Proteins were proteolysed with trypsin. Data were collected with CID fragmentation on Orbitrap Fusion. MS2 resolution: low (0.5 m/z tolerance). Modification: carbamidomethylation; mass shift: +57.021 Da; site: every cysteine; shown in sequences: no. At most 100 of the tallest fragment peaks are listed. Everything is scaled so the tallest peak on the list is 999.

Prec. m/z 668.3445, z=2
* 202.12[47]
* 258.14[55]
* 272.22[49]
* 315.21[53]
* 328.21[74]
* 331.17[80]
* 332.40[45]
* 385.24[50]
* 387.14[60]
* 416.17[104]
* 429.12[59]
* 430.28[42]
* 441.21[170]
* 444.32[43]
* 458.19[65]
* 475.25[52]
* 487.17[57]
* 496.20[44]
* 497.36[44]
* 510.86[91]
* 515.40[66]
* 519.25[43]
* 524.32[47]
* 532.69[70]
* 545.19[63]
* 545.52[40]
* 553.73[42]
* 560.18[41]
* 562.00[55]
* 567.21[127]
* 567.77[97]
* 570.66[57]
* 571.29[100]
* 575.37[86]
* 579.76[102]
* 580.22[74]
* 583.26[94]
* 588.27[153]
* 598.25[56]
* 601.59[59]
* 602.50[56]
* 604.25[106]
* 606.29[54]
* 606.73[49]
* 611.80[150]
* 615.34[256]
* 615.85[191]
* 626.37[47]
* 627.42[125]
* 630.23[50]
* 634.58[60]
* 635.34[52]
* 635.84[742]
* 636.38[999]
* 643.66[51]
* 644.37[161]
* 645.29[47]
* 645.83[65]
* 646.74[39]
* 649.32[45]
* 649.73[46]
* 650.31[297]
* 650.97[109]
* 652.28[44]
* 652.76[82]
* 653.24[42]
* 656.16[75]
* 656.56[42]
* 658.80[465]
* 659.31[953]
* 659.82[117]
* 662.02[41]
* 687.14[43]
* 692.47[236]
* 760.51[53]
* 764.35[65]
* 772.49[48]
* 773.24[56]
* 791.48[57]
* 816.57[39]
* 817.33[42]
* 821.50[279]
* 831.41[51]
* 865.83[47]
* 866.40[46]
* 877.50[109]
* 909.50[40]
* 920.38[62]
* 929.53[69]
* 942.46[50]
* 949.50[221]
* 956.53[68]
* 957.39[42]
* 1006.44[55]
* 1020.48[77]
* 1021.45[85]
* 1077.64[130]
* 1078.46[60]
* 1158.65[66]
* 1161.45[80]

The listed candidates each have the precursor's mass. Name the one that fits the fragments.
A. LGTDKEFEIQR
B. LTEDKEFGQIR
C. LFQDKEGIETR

LGTDKEFEIQR, listed as A. Matched ions (b and y): 17 for A, 6 for B and 3 for C.

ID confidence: confident
Assigned peaks: b3+ 272.22; b4+ 387.14; y3+ 416.17; b5+ 515.40; y4+ 545.52; y9++ 583.26; y10++ 611.80; b6-H2O+ 626.37; b6-NH3+ 627.42; b6+ 644.37; b6+ iso1 645.29; precursor-H2O++ 659.31; y5+ 692.47; b7+ 791.48; y6+ 821.50; b8+ 920.38; y7+ 949.50